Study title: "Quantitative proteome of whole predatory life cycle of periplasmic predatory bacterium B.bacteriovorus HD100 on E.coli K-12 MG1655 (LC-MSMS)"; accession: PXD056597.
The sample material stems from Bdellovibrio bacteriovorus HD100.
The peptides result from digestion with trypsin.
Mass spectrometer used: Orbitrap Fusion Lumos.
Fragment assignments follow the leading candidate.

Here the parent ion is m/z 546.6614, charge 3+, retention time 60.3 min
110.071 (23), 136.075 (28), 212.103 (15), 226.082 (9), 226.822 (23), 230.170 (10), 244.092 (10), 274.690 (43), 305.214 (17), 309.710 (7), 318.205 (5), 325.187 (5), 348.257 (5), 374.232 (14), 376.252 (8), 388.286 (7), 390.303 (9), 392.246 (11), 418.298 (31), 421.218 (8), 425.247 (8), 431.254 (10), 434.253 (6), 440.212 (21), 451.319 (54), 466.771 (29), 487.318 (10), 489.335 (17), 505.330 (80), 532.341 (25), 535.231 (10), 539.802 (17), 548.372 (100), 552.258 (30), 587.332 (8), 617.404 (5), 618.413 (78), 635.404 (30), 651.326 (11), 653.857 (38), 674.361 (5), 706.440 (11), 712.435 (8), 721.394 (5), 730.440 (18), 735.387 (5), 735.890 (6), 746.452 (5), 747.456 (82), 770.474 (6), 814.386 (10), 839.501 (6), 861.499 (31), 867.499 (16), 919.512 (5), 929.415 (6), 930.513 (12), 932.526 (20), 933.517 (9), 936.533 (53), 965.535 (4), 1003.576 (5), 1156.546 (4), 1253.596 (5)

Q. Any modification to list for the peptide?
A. Yes, the peptide has a TMTpro tag on the N-terminus and a TMTpro tag on K10.

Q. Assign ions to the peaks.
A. y1 at 451.319, y2 at 548.372, y2 2+ at 274.690, y3 at 635.404, y3 2+ at 318.205, y4 at 706.440, b1 at 392.246, b2 at 505.330, b3 at 618.413, b4 at 747.456, b5 at 861.499, b7 at 1003.576, b2-H2O at 487.318, EN-H2O internal at 226.082, EN internal at 244.092, cleaved tag at 305.214

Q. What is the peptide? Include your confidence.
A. [TMTpro]-SLLENAASPK[TMTpro]
Conf.: near certain
Runners-up: nothing close

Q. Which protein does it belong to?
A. Biopolymer transporter ExbD (Bd0418, Q6MQP2), residues 4 to 13.

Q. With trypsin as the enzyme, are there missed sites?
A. No missed sites.

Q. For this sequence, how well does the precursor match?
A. Theoretical m/z = 546.6621, thus error = -1.3 ppm.

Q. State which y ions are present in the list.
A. y1, y2, y3 and y4.